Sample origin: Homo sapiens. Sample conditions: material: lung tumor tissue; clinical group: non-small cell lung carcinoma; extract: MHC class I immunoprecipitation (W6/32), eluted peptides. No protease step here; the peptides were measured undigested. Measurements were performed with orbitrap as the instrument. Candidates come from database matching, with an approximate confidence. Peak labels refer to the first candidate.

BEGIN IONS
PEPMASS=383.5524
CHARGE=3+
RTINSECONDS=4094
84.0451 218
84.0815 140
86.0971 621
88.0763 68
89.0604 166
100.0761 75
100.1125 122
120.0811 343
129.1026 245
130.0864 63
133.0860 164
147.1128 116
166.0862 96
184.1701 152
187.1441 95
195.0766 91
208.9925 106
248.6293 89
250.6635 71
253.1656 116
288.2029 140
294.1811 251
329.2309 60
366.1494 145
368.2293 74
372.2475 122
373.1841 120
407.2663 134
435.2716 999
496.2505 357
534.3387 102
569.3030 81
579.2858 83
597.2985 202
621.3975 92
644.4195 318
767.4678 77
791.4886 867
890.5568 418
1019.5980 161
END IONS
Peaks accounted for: {"y1 +F": 166.09, "y3 +IR": 435.27, "y4 +V": 534.34, "y6 +RT": 791.49, "y7 +V": 890.56, "y8 +E": 1019.60, "b4-H2O": 496.25, "b4-H2O(2+)": 248.63, "b5-H2O": 597.30, "immonium E-H2O": 84.05, "immonium L/I": 86.10, "immonium F": 120.08}
Peptide call: EEVRTVIRF
Chance of being right: 99%
Formula: C51H85N15O15; Cleavages seen: 6 of 8; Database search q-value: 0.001; Protein: ETS domain-containing protein Elk-3 (ELK3, P41970); Residues: 177-185; Taxon: Homo sapiens; Precursor neutral mass: 1147.635 Da; Order not shown by the fragments: R4-T5, I7-R8